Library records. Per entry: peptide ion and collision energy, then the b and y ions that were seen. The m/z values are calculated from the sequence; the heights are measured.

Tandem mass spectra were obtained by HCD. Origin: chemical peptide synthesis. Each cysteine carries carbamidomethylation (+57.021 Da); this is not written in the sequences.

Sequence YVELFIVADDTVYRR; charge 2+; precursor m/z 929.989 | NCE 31
175.119 71 y1
263.139 24 b2
392.182 60 b3
505.266 22 b4
604.325 16 y10(2+)
694.399 100 y5
734.401 67 y12(2+)
765.418 22 b6
809.426 94 y6

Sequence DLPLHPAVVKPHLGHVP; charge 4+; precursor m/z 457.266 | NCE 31
116.071 100 y1
215.139 11 y2
229.118 25 b2
378.711 9 y7(2+)
417.584 4 y12(3+)
463.270 9 y13(3+)
533.316 11 y15(3+)
577.346 8 y11(2+)
625.872 31 y12(2+)
694.401 7 y13(2+)
750.944 3 y14(2+)
756.415 7 y7
884.510 4 y8

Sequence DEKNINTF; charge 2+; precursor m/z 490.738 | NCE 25
166.086 100 y1
245.077 41 b2
267.134 86 y2
357.674 23 b6(2+)
373.172 9 b3
381.177 10 y3
408.198 45 b7(2+)
487.215 20 b4
494.261 1 y4
600.299 51 b5
608.304 2 y5
714.342 62 b6
736.399 40 y6
815.389 43 b7

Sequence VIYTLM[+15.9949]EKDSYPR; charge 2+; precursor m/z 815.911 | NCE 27
175.119 2 y1
213.160 22 b2
272.172 17 y2
376.223 6 b3
435.235 6 y3
477.271 9 b4
521.237 2 y8(2+)
522.267 41 y4
577.779 8 y9(2+)
590.355 5 b5
628.303 31 y10(2+)
637.294 16 y5
709.835 100 y11(2+)
737.390 2 b6
765.389 18 y6
766.377 18 y12(2+)
866.433 3 b7
894.432 17 y7
1041.467 28 y8
1109.555 19 b9
1154.551 15 y9
1255.599 17 y10
1359.650 3 b11
1418.662 13 y11

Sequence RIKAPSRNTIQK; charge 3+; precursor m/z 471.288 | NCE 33
147.113 56 y1
275.171 9 y2
398.287 6 b3
405.259 10 b7(2+)
462.280 10 b8(2+)
507.788 6 y9(2+)
512.804 53 b9(2+)
569.346 98 b10(2+)
571.836 7 y10(2+)
633.375 100 b11(2+)

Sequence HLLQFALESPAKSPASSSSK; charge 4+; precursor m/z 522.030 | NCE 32
147.113 69 y1
234.145 12 y2
246.650 11 b4(2+)
251.150 26 b2
349.521 21 y11(3+)
355.703 20 b6(2+)
364.234 13 b3
408.209 8 y4
439.733 6 y9(2+)
475.251 18 y10(2+)
492.293 100 b4
495.241 23 y5
523.777 90 y11(2+)
566.278 9 y6
567.293 88 y12(2+)
631.815 53 y13(2+)
639.361 91 b5
663.331 40 y7
688.357 67 y14(2+)
710.398 69 b6
723.875 20 y15(2+)
750.363 41 y8
823.482 14 b7
878.458 22 y9
949.495 11 y10
1046.548 19 y11

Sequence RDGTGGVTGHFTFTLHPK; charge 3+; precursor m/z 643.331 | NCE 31
147.113 9 y1
244.166 29 y2
381.224 2 y3
469.726 13 b10(2+)
543.260 6 b11(2+)
544.247 4 b6
564.303 4 y9(2+)
593.784 6 b12(2+)
643.338 100 y11(2+)
667.318 2 b13(2+)
717.842 7 b14(2+)
742.425 5 y6
744.363 4 b8
774.384 4 b15(2+)
801.385 13 b9
828.928 4 y16(2+)
842.913 5 b16(2+)
843.472 8 y7
938.444 3 b10
990.541 10 y8

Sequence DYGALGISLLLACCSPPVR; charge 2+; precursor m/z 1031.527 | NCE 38
175.119 29 y1
279.098 31 b2
336.119 100 b3
371.240 12 y3
407.156 40 b4
468.293 76 y4
520.240 10 b5
555.325 19 y5
577.262 29 b6
690.346 6 b7
715.356 17 y6
777.378 5 b8
875.386 47 y7
890.462 3 b9
946.423 82 y8
1003.546 2 b10
1059.507 83 y9
1172.591 65 y10
1285.676 28 y11
1372.708 90 y12
1485.792 12 y13
1542.813 36 y14
1655.897 6 y15

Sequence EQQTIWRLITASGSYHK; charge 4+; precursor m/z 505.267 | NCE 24
147.113 8 y1
258.108 6 b2
296.148 2 y5(2+)
339.664 13 y6(2+)
375.182 6 y7(2+)
411.563 13 y11(3+)
425.706 16 y8(2+)
473.589 84 y12(3+)
482.248 6 y9(2+)
511.284 68 y13(3+)
534.267 3 y4
544.967 100 y14(3+)
587.653 68 y15(3+)
591.289 10 y5
624.651 4 b16(3+)
630.339 7 y16(3+)
635.351 19 b10(2+)
678.321 13 y6
709.881 15 y12(2+)
749.358 6 y7
766.423 4 y13(2+)
850.405 6 y8

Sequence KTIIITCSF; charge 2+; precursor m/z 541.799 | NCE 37
166.086 100 y1
230.150 10 b2
253.118 31 y2
343.234 11 b3
413.149 14 y3
456.318 49 b4
514.197 4 y4
569.402 30 b5
670.450 8 b6
830.480 5 b7

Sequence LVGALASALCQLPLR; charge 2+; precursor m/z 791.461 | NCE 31
175.119 13 y1
213.160 20 b2
270.181 38 b3
288.203 2 y2
341.218 34 b4
385.256 76 y3
454.302 9 b5
498.340 17 y4
525.340 6 b6
612.372 1 b7
626.398 15 y5
683.409 5 b8
786.429 46 y6
796.493 2 b9
899.513 44 y7
970.550 41 y8
1057.582 100 y9
1084.582 2 b11
1128.619 97 y10
1241.703 37 y11
1369.762 37 y13

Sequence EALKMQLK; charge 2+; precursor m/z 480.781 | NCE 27
147.113 73 y1
201.087 55 b2
260.197 29 y2
314.171 9 b3
324.199 22 y5(2+)
351.186 1 b6(2+)
380.741 63 y6(2+)
388.255 18 y3
416.260 67 y7(2+)
442.266 3 b4
519.296 100 y4
573.307 6 b5
647.391 80 y5
701.365 14 b6
760.475 59 y6
814.449 24 b7
831.512 5 y7